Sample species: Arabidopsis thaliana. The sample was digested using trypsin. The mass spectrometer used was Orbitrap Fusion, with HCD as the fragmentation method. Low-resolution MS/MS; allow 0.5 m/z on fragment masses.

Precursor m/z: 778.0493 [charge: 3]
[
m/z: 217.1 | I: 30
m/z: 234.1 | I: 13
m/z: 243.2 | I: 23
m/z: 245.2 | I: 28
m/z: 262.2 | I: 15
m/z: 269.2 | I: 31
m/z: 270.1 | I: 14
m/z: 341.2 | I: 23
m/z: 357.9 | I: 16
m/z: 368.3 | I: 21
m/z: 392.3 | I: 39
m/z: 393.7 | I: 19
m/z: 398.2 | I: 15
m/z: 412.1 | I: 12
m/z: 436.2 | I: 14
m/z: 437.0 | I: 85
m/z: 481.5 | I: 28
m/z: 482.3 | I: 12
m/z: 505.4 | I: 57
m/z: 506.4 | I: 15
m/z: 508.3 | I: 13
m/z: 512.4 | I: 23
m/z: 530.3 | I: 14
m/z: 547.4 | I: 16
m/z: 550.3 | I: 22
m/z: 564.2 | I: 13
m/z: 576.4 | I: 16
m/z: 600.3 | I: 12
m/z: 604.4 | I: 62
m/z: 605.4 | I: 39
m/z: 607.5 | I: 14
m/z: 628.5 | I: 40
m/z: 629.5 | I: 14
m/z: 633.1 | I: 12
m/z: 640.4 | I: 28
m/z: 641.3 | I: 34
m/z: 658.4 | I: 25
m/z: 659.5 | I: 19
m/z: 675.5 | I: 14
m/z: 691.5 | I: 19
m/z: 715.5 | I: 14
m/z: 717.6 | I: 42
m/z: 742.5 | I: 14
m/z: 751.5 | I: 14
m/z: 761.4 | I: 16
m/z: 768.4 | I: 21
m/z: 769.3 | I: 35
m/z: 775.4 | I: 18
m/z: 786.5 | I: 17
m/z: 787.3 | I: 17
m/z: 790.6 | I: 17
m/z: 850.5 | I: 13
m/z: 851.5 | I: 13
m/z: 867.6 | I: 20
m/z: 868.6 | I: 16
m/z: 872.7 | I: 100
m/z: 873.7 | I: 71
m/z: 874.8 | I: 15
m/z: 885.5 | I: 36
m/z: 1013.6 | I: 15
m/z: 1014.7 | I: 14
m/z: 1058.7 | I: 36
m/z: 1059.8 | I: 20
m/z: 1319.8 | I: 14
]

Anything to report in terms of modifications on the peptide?
No, none.

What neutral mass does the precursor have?
Neutral mass: 2331.126 Da; formula: (m/z − 1.00728) × 3.

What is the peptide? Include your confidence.
ETGQNQQVQNFGEPFFLVIH (0.99)

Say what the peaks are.
y2 (269.2), y3 (368.3), b4-H2O (398.2), y7++ (437.0), y4 (481.5), y4 iso1 (482.3), b5-H2O (512.4), b5 (530.3), y5 (628.5), y5 iso1 (629.5), b6-H2O (640.4), b6 (658.4), y12-H2O++ (715.5), b7-H2O (768.4), y6 (775.4), b7 (786.5), y7 (872.7), y7 iso1 (873.7), b8 (885.5), b9 (1013.6), y9 (1058.7), y9 iso1 (1059.8), y11 (1319.8)

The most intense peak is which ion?
That peak, m/z 872.7, is y7: the last 7 residues (PFFLVIH), charge 1+.